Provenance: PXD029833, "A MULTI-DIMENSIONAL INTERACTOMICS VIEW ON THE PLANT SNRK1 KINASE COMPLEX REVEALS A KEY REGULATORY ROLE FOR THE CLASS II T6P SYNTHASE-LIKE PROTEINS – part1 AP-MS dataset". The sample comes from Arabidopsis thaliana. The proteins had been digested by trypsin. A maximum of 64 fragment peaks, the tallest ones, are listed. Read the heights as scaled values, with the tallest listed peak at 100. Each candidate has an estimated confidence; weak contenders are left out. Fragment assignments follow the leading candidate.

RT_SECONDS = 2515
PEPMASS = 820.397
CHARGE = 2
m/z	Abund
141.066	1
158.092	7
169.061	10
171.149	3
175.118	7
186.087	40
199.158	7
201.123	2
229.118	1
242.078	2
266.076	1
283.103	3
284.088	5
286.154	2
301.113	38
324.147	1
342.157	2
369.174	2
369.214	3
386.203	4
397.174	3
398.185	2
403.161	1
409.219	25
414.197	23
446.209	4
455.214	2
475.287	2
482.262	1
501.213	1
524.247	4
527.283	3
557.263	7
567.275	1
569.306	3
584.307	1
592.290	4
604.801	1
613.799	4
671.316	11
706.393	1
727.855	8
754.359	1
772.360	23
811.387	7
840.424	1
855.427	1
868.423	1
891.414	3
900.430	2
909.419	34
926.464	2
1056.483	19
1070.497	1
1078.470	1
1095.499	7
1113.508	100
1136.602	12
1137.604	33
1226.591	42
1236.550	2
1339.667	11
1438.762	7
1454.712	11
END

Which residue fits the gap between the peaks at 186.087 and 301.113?
Subtraction gives 115.026, which matches the residue mass of aspartate (D) (115.027).

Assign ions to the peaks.
mz,ion
175.118,y1 +R
409.219,y3 +YA
524.247,y4 +D
671.316,y5 +F
772.360,y6 +T
909.419,y7 +H
455.214,y7²⁺
1056.483,y8 +F
1113.508,y9 +G
557.263,y9²⁺
1226.591,y10 +I
613.799,y10²⁺
1339.667,y11 +L
1454.712,y12 +D
727.855,y12²⁺
186.087,b2 +NA
301.113,b3 +D
414.197,b4 +L
527.283,b5 +I
584.307,b6 +G
868.423,b8 +FH
891.414,y7-H2O
446.209,y7-H2O²⁺
1095.499,y9-H2O
604.801,y10-H2O²⁺
169.061,b2-NH3
283.103,b3-H2O
284.088,b3-NH3
397.174,b4-NH3
567.275,b6-NH3
158.092,a2
386.203,a4
811.387,precursor-H2O²⁺
201.123,int. DL-CO
229.118,int. DL
342.157,int. GFH

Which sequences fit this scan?
1) NADLIGFHTFDYAR, probability 99%